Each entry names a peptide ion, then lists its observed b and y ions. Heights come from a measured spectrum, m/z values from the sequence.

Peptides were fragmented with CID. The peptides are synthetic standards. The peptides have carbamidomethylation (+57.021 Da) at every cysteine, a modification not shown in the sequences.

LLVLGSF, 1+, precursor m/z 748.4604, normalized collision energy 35
227.175 = 0.03 = b2
253.118 = 0.03 = y2
310.140 = 0.01 = y3
326.244 = 0.14 = b3
423.224 = 0.20 = y4
439.328 = 0.15 = b4
496.349 = 0.14 = b5
522.292 = 0.14 = y5
583.381 = 1.00 = b6
635.376 = 0.07 = y6

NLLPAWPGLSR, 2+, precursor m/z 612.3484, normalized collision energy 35
228.134 = 0.08 = b2
341.218 = 0.44 = b3
442.243 = 0.09 = y8^2
498.785 = 0.16 = y9^2
529.309 = 0.06 = y5
695.388 = 0.05 = b6
715.389 = 0.02 = y6
883.478 = 1.00 = y8
996.562 = 0.06 = y9

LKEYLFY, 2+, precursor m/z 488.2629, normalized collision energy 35
182.081 = 0.88 = y1
242.186 = 0.13 = b2
324.192 = 0.02 = b5^2
329.150 = 0.60 = y2
371.229 = 0.05 = b3
397.726 = 0.32 = b6^2
431.721 = 0.03 = y6^2
442.234 = 0.09 = y3
534.292 = 0.11 = b4
605.297 = 0.05 = y4
647.376 = 0.53 = b5
734.340 = 0.18 = y5
794.445 = 1.00 = b6
862.435 = 0.06 = y6

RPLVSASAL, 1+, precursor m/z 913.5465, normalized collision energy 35
254.161 = 0.03 = b2
290.171 = 0.02 = y3
367.245 = 0.05 = b3
448.240 = 0.04 = y5
466.314 = 0.12 = b4
547.309 = 0.09 = y6
553.346 = 0.13 = b5
624.383 = 0.12 = b6
711.415 = 0.21 = b7
757.445 = 0.21 = y8
782.452 = 1.00 = b8

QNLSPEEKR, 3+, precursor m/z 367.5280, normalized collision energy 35
216.632 = 0.17 = y3^2
329.680 = 1.00 = y5^2
356.193 = 0.67 = b3
373.196 = 0.44 = y6^2
429.738 = 0.39 = y7^2
486.759 = 0.11 = y8^2

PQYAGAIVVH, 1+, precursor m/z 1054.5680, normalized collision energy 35
354.214 = 0.02 = y3
389.182 = 0.11 = b3
460.219 = 0.09 = b4
467.298 = 0.03 = y4
517.241 = 0.03 = b5
538.335 = 0.02 = y5
588.278 = 0.23 = b6
595.356 = 0.06 = y6
666.393 = 0.06 = y7
701.362 = 0.51 = b7
800.430 = 0.85 = b8
829.457 = 0.10 = y8
899.499 = 1.00 = b9
957.515 = 0.01 = y9

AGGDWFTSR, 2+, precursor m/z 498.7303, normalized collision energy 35
175.119 = 0.08 = y1
186.087 = 0.06 = b3
255.637 = 0.01 = y4^2
262.151 = 0.18 = y2
301.114 = 0.37 = b4
348.677 = 0.09 = y5^2
363.199 = 0.83 = y3
406.190 = 0.05 = y6^2
434.701 = 0.10 = y7^2
463.212 = 0.19 = y8^2
487.194 = 0.52 = b5
510.267 = 1.00 = y4
634.262 = 0.23 = b6
696.346 = 0.61 = y5
735.310 = 0.07 = b7
811.373 = 0.10 = y6
822.342 = 0.03 = b8
868.395 = 0.20 = y7
925.416 = 0.06 = y8

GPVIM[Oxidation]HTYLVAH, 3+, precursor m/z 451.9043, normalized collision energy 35
155.081 = 0.11 = b2
156.077 = 0.05 = y1
227.114 = 0.04 = y2
254.150 = 0.12 = b3
301.668 = 0.01 = y5^2
326.182 = 0.04 = y3
352.192 = 0.02 = y6^2
367.234 = 0.06 = b4
376.692 = 0.04 = b7^2
420.722 = 0.13 = y7^2
439.266 = 0.15 = y4
494.239 = 0.35 = y8^2
514.269 = 0.05 = b5
550.781 = 1.00 = y9^2
564.299 = 0.06 = b10^2
600.316 = 0.61 = y10^2
602.330 = 0.08 = y5
648.842 = 0.03 = y11^2
651.328 = 0.03 = b6
703.377 = 0.03 = y6
840.436 = 0.03 = y7

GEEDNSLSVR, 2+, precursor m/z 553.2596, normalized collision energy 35
175.119 = 0.13 = y1
187.071 = 0.18 = b2
274.187 = 0.18 = y2
316.114 = 0.08 = b3
361.219 = 1.00 = y3
431.141 = 0.10 = b4
460.228 = 0.44 = y8^2
474.303 = 0.34 = y4
524.749 = 0.02 = y9^2
545.184 = 0.75 = b5
561.336 = 0.31 = y5
632.216 = 0.11 = b6
675.378 = 0.23 = y6
745.300 = 0.18 = b7
790.405 = 0.44 = y7
832.332 = 0.05 = b8
919.448 = 0.47 = y8
931.400 = 0.13 = b9

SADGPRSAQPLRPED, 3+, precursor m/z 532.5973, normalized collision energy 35
159.076 = 0.03 = b2
274.103 = 0.04 = b3
331.125 = 0.02 = b4
360.140 = 0.03 = y3
363.693 = 0.47 = y6^2
371.678 = 0.05 = b8^2
428.178 = 0.06 = b5
435.707 = 0.45 = b9^2
484.233 = 0.03 = b10^2
506.757 = 0.01 = y9^2
516.241 = 0.03 = y4
540.775 = 0.01 = b11^2
584.279 = 0.01 = b6
618.826 = 0.04 = b12^2
629.325 = 0.03 = y5
633.333 = 0.17 = y11^2
661.844 = 0.24 = y12^2
667.352 = 0.02 = b13^2
719.358 = 1.00 = y13^2
726.378 = 0.69 = y6
731.873 = 0.05 = b14^2
742.348 = 0.05 = b8
854.437 = 0.01 = y7
870.406 = 0.14 = b9

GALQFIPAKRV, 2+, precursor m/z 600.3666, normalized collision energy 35
242.150 = 0.14 = b3
274.187 = 0.04 = y2
285.690 = 0.02 = y5^2
370.208 = 0.05 = b4
402.282 = 0.02 = y3
415.766 = 0.02 = y7^2
473.319 = 0.05 = y4
479.795 = 0.15 = y8^2
517.277 = 0.15 = b5
536.337 = 0.28 = y9^2
541.827 = 0.07 = b10^2
570.372 = 1.00 = y5
571.856 = 0.32 = y10^2
630.361 = 0.15 = b6
683.456 = 0.47 = y6
830.525 = 0.57 = y7
958.583 = 0.11 = y8

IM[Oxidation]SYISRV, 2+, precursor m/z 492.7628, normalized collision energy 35
261.127 = 0.32 = b2
274.187 = 0.03 = y2
319.187 = 0.03 = y5^2
348.159 = 0.07 = b3
361.219 = 0.16 = y3
362.703 = 0.02 = y6^2
434.223 = 0.52 = b7^2
436.221 = 0.17 = y7^2
474.303 = 0.19 = y4
511.222 = 0.05 = b4
624.306 = 0.03 = b5
637.367 = 0.13 = y5
724.399 = 1.00 = y6
867.439 = 0.01 = b7
871.434 = 0.06 = y7

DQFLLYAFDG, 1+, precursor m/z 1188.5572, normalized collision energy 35
504.245 = 0.03 = b4
572.235 = 0.03 = y5
617.329 = 0.11 = b5
685.319 = 0.04 = y6
780.393 = 0.29 = b6
798.403 = 0.04 = y7
851.430 = 0.64 = b7
945.472 = 0.04 = y8
998.498 = 1.00 = b8
1113.525 = 0.40 = b9